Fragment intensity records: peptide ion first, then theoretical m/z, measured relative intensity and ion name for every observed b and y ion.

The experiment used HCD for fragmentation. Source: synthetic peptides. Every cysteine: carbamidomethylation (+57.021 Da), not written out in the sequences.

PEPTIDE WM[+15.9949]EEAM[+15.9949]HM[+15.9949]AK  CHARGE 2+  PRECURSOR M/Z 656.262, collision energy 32
-----
[978.402,1000] = y8
[334.122,775] = b2
[563.222,416] = y9 2+
[849.359,399] = y7
[218.150,365] = y2
[720.317,357] = y6
[502.244,354] = y4
[147.113,281] = y1
[489.705,233] = y8 2+
[365.185,201] = y3
[1125.437,192] = y9
[463.165,183] = b3
-----

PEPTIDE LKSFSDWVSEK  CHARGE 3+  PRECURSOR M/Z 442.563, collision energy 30
-----
[363.187,1000] = y3
[462.256,706] = y4
[147.113,311] = y1
[678.346,238] = b6
[648.335,220] = y5
[864.425,125] = b7
[276.155,116] = y2
[242.186,114] = b2
[763.362,85] = y6
[606.798,63] = y10 2+
[850.394,58] = y7
[231.632,43] = y4 2+
[329.218,42] = b3
[476.287,27] = b4
[324.671,26] = y5 2+
[339.676,25] = b6 2+
[563.319,24] = b5
[432.716,21] = b7 2+
[1084.495,20] = y9
[997.463,10] = y8
-----

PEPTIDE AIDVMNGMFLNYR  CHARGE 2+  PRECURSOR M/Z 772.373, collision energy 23
-----
[1014.483,1000] = y8
[300.155,1000] = b3
[1145.523,977] = y9
[900.440,697] = y7
[399.224,630] = b4
[452.225,555] = y3
[175.119,454] = y1
[1359.618,396] = y11
[712.378,356] = y5
[565.309,242] = y4
[185.128,136] = b2
-----

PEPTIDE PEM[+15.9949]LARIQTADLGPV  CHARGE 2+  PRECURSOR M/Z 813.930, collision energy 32
-----
[215.139,1000] = y2
[621.811,385] = b11 2+
[272.160,359] = y3
[1242.615,208] = b11
[1412.720,194] = b13
[1355.699,119] = b12
[374.138,69] = b3
[227.103,68] = b2
[955.503,53] = b8
[528.779,45] = b9 2+
[478.255,45] = b8 2+
[714.360,40] = b6
[1127.588,39] = b10
[706.864,34] = b13 2+
[827.444,29] = b7
[385.245,28] = y4
[564.298,26] = b10 2+
[678.353,24] = b12 2+
[1056.551,22] = b9
[1140.637,19] = y11
[1069.600,18] = y10
[1253.721,18] = y12
[487.222,17] = b4
[500.271,13] = y5
[1400.757,11] = y13
[755.390,11] = b14 2+
[558.259,10] = b5
[672.356,7] = y7
[571.309,7] = y6
[118.086,6] = y1
[414.226,4] = b7 2+
-----

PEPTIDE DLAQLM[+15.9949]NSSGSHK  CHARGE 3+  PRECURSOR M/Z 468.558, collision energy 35
-----
[147.113,1000] = y1
[229.118,762] = b2
[716.332,531] = y7
[515.257,305] = y5
[602.289,305] = y6
[863.368,253] = y8
[488.729,248] = y9 2+
[284.172,245] = y2
[976.440,237] = b9
[976.452,237] = y9
[428.225,187] = y4
[432.187,147] = y8 2+
[588.277,120] = y11 2+
[300.155,114] = b3
[371.204,74] = y3
[541.298,68] = b5
-----

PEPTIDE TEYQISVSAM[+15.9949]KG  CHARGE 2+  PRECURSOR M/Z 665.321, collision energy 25
-----
[695.339,1000] = y7
[231.098,681] = b2
[808.423,630] = y8
[1099.545,446] = y10
[509.239,435] = y5
[550.276,418] = y10 2+
[522.219,357] = b4
[936.482,285] = y9
[635.304,248] = b5
[394.161,209] = b3
[608.307,183] = y6
[422.207,106] = y4
[204.134,95] = y2
[351.170,76] = y3
[722.336,43] = b6
[821.404,33] = b7
[468.745,32] = y9 2+
[1126.509,17] = b10
[614.798,16] = y11 2+
[908.436,16] = b8
[1228.588,9] = y11
[979.473,6] = b9
[627.805,4] = b11 2+
-----

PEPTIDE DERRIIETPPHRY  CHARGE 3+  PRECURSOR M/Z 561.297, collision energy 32
-----
[507.272,1000] = b8 2+
[669.347,321] = y5
[182.081,305] = y1
[335.177,244] = y5 2+
[572.294,238] = y4
[456.749,229] = b7 2+
[770.394,135] = y6
[670.363,126] = b5
[672.855,103] = b11 2+
[557.279,86] = b4
[335.685,84] = b5 2+
[279.143,83] = b4 2+
[604.325,43] = b10 2+
[899.437,41] = y7
[555.799,37] = b9 2+
[392.227,37] = b6 2+
[286.651,35] = y4 2+
[475.241,34] = y3
[338.182,29] = y2
[401.178,25] = b3
[1012.521,21] = y8
[245.077,20] = b2
-----

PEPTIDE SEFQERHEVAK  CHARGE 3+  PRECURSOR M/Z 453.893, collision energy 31
-----
[572.299,1000] = y9 2+
[217.082,224] = b2
[636.820,179] = y10 2+
[218.150,135] = y2
[498.765,135] = y8 2+
[147.113,118] = y1
[522.231,62] = b8 2+
[434.735,57] = y7 2+
[317.218,52] = y3
[607.283,33] = b10 2+
[571.765,32] = b9 2+
[457.709,30] = b7 2+
[370.214,24] = y6 2+
[446.261,17] = y4
[159.113,9] = y3 2+
-----

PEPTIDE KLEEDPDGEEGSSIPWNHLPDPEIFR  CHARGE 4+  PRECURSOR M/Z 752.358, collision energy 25
-----
[760.886,1000] = y12 2+
[932.971,241] = y16 2+
[661.367,194] = y5
[873.446,162] = y7
[1013.442,153] = b9
[860.944,144] = y14 2+
[615.298,133] = b5
[884.400,106] = b8
[904.460,98] = y15 2+
[507.593,98] = y12 3+
[827.378,87] = b7
[997.492,87] = y17 2+
[817.428,73] = y13 2+
[600.257,60] = b11 2+
[571.746,57] = b10 2+
[507.225,56] = b9 2+
[500.271,45] = b4
[885.397,45] = b16 2+
[712.351,35] = b6
[712.359,35] = y11 2+
[1142.485,30] = b10
[643.773,29] = b12 2+
[371.229,26] = b3
[986.531,26] = y8
[331.187,25] = y5 2+
[1373.570,25] = b13
[175.119,24] = y1
[619.320,23] = y10 2+
[1199.506,21] = b11
[242.186,21] = b2
[545.288,17] = y13 3+
[1237.632,15] = y10
[1486.654,15] = b14
[437.227,15] = y7 2+
[665.330,13] = y17 3+
[435.271,13] = y3
[442.703,12] = b8 2+
[687.289,11] = b13 2+
[414.193,10] = b7 2+
[322.187,10] = y2
-----

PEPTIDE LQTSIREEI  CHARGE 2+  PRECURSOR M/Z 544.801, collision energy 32
-----
[847.452,1000] = y7
[242.150,229] = b2
[746.404,217] = y6
[479.254,115] = b8 2+
[975.511,76] = y8
[546.288,69] = y4
[659.372,56] = y5
[957.500,49] = b8
[132.102,37] = y1
[343.198,22] = b3
[488.259,5] = y8 2+
-----